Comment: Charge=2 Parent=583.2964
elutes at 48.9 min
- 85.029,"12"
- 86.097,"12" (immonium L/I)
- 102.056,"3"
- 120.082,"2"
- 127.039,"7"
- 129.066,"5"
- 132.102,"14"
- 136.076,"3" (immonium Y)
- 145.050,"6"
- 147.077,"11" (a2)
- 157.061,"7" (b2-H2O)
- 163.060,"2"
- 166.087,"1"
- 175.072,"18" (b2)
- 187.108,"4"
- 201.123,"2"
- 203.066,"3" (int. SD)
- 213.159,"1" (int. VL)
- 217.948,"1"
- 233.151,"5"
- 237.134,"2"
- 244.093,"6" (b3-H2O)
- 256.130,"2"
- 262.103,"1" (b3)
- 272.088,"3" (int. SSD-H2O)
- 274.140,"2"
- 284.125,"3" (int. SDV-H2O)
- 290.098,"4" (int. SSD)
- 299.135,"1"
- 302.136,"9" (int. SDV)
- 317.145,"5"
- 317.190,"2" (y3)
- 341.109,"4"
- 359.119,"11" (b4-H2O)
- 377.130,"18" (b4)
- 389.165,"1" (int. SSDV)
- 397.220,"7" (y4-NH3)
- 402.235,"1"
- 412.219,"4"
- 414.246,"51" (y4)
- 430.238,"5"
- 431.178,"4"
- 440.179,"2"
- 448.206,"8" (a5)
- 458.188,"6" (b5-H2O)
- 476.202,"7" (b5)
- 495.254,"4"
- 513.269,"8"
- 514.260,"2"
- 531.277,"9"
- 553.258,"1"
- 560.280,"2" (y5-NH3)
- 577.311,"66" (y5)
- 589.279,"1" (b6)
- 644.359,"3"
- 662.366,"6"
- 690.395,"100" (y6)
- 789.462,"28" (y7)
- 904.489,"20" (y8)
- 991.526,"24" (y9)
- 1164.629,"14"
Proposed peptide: SSSDVLYPRAA
Confidence: 99%
Modifications: none
Elemental formula: C50H80N14O18
Share of listed intensity explained: 76%
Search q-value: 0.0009
Source protein: Transcription factor SOX-13 (SOX13, Q9UN79)
Protein positions: 540-550
Observed mass: 1164.578 Da
Order not shown by the fragments: R9-A11

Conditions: The analysed material came from Homo sapiens. Sample details: extract: MHC class I immunoprecipitated peptides. Digestion: none; peptides measured without protease treatment. What were the spectra measured on? orbitrap.